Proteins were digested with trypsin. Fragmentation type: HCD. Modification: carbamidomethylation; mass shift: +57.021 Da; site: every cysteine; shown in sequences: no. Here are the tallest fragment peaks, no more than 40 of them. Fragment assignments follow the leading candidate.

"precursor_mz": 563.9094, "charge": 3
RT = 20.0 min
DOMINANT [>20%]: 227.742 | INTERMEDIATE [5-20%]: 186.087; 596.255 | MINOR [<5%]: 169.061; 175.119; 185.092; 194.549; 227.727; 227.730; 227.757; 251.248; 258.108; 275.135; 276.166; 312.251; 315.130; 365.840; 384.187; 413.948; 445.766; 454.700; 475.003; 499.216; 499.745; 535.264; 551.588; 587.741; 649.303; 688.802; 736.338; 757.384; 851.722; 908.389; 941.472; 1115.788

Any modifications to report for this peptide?
Nope.

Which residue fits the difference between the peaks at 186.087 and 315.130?
The match is glutamate (E): gap 129.043, residue mass 129.043.

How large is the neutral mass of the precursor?
M = (m/z − 1.00728) × 3 = 1688.706 Da.

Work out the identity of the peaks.
  169.061 b2-NH3
  175.119 y1
  186.087 b2
  276.166 y2
  315.130 b3
  454.700 y8^2
  499.216 b5
  535.264 y4
  587.741 y11-NH3^2
  596.255 y11^2
  649.303 y5
  736.338 y6
  908.389 y8

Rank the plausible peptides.
ANEPSPGEGDSNCVTR 99%